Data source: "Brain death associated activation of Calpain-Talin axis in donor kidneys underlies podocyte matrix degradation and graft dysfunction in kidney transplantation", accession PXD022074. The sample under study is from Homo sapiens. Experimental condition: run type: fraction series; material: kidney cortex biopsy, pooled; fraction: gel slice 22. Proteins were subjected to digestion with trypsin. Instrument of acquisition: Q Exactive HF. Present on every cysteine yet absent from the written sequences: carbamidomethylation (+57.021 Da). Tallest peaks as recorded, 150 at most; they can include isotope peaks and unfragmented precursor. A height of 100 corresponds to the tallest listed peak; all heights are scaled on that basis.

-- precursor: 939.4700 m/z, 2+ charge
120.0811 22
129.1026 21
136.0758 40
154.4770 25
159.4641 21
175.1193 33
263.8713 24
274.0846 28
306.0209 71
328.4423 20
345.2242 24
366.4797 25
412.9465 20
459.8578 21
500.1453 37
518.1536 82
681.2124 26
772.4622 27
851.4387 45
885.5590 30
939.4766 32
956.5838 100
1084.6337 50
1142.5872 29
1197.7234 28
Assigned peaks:
y1	175.1193
y3	345.2242
y7	772.4622
y8	885.5590
y9	956.5838
y10	1084.6337
y11	1197.7234
b2	274.0846
b4	518.1536
b5	681.2124
b4-H2O	500.1453
parent^2	939.4766
imm. Y	136.0758
Peptide call: [Formyl]-NMEDYLQALNISLAVR (confidence 0.85) / anything else (confidence 0.15)
Modified residues: formylation on the N-terminus
Chemical formula: C81H132N22O27S
Calculated monoisotopic mass: 1876.9353 Da
Precursor mass error: -5.2 ppm
Intensity explained: 61%
Bonds covered: 9 of 15
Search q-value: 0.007
Protein: Retinol-binding protein 5 (RBP5, P82980)
Protein positions: 16-31
Taxon: Homo sapiens